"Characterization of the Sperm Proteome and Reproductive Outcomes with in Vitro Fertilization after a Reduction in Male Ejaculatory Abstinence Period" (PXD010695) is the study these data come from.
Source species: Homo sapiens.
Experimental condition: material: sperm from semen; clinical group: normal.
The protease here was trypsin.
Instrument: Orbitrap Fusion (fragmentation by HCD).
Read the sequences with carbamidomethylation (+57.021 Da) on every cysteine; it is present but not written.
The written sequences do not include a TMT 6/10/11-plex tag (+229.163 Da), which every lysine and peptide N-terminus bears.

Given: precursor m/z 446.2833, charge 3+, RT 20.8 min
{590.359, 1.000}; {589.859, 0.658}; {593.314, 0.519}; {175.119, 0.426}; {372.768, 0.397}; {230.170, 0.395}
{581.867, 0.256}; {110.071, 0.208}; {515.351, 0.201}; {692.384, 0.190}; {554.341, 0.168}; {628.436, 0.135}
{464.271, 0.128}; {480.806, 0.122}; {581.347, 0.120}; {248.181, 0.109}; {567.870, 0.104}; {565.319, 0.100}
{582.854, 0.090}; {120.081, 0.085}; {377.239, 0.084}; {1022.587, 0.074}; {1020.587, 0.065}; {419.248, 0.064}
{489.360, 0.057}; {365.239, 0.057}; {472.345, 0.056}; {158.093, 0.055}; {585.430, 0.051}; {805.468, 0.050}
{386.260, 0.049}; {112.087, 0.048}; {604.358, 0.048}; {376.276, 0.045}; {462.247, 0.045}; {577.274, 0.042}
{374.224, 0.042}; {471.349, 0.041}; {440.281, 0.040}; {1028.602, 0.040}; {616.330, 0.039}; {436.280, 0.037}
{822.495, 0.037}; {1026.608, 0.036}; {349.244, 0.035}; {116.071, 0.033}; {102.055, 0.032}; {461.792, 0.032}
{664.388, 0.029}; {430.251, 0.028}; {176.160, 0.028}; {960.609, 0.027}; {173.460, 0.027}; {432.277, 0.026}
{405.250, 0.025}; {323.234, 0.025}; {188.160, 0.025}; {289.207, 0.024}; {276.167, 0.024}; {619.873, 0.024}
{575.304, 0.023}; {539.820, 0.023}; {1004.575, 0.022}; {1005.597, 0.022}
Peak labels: imm. E at 102.055; imm. R-NH3 at 112.087; imm. F at 120.081; y1-NH3 at 158.093; y1 at 175.119; tag ion at 230.170; y3^2 at 323.234; a1 at 349.244; y4^2 at 372.768; b1 at 377.239; a2 at 436.280; p-H2O^3 at 440.281; b2 at 464.271; LK internal at 471.349; y6^2 at 480.806; y2-NH3 at 515.351; a3 at 565.319; b3-H2O at 575.304; b6^2 at 581.867; b3 at 593.314; y3-NH3 at 628.436; a4 at 664.388; b4 at 692.384; b5 at 805.468; y6 at 960.609
Peptide call: FSEVLKR - secure
Modifications: only the fixed ones | Molecular formula: C56[13C]8H107N13[15N]2O15 | Calculated mass: 1335.8280 Da | Precursor mass error: +0.0 ppm | Bond coverage: 6 of 6 | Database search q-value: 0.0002 | Protein match: Creatine kinase B-type (CKB, P12277) | Position in protein: 308-314 | Measured neutral mass: 1335.828 Da | Residues the ladder does not order: none